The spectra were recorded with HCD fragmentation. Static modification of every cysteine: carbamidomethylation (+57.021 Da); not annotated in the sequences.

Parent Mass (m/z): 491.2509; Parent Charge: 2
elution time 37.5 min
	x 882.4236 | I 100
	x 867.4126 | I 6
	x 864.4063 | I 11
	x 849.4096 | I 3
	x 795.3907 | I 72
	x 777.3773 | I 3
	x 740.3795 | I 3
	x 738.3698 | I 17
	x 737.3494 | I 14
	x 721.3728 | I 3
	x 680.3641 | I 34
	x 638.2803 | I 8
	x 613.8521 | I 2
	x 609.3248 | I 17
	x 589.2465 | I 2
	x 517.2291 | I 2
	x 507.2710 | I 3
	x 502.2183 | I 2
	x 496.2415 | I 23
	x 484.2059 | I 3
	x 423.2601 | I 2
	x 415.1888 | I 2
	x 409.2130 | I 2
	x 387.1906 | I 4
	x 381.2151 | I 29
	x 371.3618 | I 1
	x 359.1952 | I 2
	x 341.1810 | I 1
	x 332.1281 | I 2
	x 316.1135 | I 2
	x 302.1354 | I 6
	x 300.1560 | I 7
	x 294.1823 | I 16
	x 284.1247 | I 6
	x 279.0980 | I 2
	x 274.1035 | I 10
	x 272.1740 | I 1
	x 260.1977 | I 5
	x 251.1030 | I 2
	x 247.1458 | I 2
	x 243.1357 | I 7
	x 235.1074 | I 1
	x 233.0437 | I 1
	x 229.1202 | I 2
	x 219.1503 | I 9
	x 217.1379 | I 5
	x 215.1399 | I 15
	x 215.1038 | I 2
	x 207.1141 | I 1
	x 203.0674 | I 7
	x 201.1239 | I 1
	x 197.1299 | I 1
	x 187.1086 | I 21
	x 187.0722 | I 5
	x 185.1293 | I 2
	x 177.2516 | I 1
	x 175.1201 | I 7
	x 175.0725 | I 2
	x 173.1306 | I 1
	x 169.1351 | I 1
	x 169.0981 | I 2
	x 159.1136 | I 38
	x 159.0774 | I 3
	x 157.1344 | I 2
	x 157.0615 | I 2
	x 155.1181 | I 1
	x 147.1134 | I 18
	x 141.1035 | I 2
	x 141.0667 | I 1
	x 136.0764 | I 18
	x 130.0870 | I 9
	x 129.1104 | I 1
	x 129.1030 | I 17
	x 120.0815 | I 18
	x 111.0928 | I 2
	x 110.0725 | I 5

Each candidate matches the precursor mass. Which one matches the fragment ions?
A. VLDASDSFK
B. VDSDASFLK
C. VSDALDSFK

VSDALDSFK, choice C.

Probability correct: 99%
Annotated peaks: y1 147.11, y2 294.18, y3 381.22, y4 496.24, y5 609.32, y6 680.36, y7 795.39, y8 882.42, b2 187.11, b3 302.14, y1-H2O 129.10, y1-NH3 130.09, y7-H2O 777.38, y8-H2O 864.41, b2-H2O 169.10, b3-H2O 284.12, a2 159.11, int AL-CO 157.13, int DA-CO 159.08, int SD-CO 175.07, int AL 185.13, int DA 187.07, int LD-CO 201.12, int SD 203.07, int SF-CO 207.11, int LD 229.12, int SF 235.11, int SDA 274.10, int DAL 300.16, int SDAL 387.19, imm(F) 120.08